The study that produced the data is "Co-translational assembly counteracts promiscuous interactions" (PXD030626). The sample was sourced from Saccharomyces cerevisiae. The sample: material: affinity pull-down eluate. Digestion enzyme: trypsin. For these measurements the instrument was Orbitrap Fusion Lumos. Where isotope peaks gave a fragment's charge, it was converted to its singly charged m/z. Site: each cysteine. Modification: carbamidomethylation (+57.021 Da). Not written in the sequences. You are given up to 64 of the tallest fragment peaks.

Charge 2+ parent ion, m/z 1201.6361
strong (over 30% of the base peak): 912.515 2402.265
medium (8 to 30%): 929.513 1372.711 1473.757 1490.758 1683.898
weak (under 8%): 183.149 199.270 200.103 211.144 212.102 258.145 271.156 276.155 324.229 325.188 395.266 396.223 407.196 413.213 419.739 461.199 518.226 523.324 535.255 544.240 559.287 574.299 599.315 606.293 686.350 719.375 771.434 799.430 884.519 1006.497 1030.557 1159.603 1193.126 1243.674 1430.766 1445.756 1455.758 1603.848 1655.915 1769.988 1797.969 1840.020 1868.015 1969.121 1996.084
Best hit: [Formyl]-RLDSVSILPSFETPILAQMEK (70%)
Interpreted peaks: {"2402.265": "precursor", "912.515": "b(8)", "1490.758": "y(13)", "1473.757": "b(13)", "929.513": "y(8)", "1372.711": "b(12)", "1683.898": "b(15)", "1868.015": "b(17)", "799.430": "b(7)", "413.213": "b(3)", "606.293": "y(5)", "407.196": "y(3)", "1193.126": "precursor-NH3++", "719.375": "y(6)", "1840.020": "a(17)", "599.315": "b(5)", "884.519": "a(8)", "1996.084": "b(18)", "535.255": "y(4)", "1603.848": "y(14)", "518.226": "y(4)-NH3", "1445.756": "a(13)", "1030.557": "y(9)", "771.434": "a(7)", "183.149": "internal-LP-CO", "523.324": "internal-PILAQ", "211.144": "internal-LP", "258.145": "y(2)-H2O", "1243.674": "b(11)", "276.155": "y(2)", "686.350": "b(6)", "1455.758": "b(13)-H2O", "324.229": "internal-ILP", "1159.603": "y(10)", "461.199": "internal-PSFE", "395.266": "internal-PILA", "200.103": "internal-AQ"}